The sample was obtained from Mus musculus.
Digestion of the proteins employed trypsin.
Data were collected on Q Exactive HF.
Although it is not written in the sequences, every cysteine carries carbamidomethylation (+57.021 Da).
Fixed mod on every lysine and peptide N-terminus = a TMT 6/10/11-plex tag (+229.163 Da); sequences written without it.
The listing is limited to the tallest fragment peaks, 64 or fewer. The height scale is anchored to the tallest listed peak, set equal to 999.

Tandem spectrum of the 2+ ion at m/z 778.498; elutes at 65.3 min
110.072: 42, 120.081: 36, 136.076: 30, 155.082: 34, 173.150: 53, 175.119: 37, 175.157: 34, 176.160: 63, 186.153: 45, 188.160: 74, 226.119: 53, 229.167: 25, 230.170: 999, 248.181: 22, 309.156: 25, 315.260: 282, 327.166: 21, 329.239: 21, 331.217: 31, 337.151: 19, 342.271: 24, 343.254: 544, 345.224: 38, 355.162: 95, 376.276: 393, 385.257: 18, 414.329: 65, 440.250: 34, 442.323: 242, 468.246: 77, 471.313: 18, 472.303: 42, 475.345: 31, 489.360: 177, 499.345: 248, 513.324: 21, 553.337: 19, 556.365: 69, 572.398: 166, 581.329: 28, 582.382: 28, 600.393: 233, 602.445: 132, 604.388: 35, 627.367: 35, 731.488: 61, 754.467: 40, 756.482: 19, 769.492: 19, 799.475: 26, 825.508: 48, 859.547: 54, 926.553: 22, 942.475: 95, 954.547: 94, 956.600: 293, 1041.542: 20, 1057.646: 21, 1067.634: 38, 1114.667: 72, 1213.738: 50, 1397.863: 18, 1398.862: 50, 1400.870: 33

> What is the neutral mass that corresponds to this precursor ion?
Mass (neutral) 1554.981 Da, computed as (m/z − 1.00728) × 2.

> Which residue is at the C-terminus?
Lysine, symbol K.

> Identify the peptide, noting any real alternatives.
{"LVGTPGAELLK": "99%"}

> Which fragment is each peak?
155.082 = internal-PG, 226.119 = internal-PGA, 230.170 = tag ion, 315.260 = a1, 327.166 = internal-TPGA, 343.254 = b1, 355.162 = internal-PGAE, 376.276 = y1, 414.329 = a2, 442.323 = b2, 468.246 = internal-PGAEL, 489.360 = y2, 499.345 = b3, 572.398 = a4, 581.329 = internal-PGAELL, 582.382 = b4-H2O, 600.393 = b4, 602.445 = y3, 731.488 = y4, 754.467 = b6, 769.492 = p-H2O(2+), 825.508 = b7, 859.547 = y6, 926.553 = a8, 954.547 = b8, 956.600 = y7, 1057.646 = y8, 1067.634 = b9, 1114.667 = y9, 1213.738 = y10

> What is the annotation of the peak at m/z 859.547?
m/z 859.547 is assigned as y6, that is, the last 6 residues (GAELLK), charge 1+.

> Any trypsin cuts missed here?
Missed sites: 0.

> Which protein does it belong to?
Mitogen-activated protein kinase 14 (Mapk14, P47811), residues 238 to 248.

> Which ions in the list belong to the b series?
b1, b2, b3, b4, b6, b7, b8 and b9.